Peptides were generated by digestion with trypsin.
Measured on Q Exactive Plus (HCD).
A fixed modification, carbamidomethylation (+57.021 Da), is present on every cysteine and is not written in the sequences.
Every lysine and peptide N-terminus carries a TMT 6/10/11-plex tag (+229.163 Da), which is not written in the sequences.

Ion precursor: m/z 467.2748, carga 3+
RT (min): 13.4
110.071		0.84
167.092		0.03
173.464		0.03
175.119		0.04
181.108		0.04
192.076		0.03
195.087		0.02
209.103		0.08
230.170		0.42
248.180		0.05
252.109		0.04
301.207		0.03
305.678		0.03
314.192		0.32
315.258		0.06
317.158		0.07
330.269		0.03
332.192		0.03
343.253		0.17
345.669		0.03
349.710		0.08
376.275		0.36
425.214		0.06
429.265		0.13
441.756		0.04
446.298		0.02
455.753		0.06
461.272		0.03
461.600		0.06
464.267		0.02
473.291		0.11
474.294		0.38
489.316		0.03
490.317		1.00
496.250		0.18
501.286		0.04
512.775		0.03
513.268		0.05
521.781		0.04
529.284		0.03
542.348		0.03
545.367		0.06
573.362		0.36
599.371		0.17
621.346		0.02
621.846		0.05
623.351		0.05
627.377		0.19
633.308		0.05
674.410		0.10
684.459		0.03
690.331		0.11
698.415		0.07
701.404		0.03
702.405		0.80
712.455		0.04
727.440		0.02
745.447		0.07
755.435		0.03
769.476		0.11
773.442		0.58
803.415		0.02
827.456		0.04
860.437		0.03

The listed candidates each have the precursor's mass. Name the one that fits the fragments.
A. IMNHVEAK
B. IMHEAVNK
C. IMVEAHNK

(C)
Matched b and y ions stand at 5 for A, 7 for B and 15 for C.

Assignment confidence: 0.99
Matched peaks: y(1) 376.275, y(2) 490.317, y(3) 627.377, y(3)++ 314.192, y(4) 698.415, y(4)++ 349.710, y(5) 827.456, y(7)++ 529.284, b(1) 343.253, b(2) 474.294, b(3) 573.362, b(4) 702.405, b(5) 773.442, b(6)++ 455.753, b(7)++ 512.775, y(2)-NH3 473.291, y(3)-NH3++ 305.678, b(5)-H2O 755.435, a(1) 315.258, a(2) 446.298, a(3) 545.367, a(4) 674.410, a(5) 745.447, precursor-H2O+++ 461.272, precursor-NH3+++ 461.600, internal AH-CO 181.108, internal AH 209.103, internal HN 252.109, imm H 110.071, cleaved tag 230.170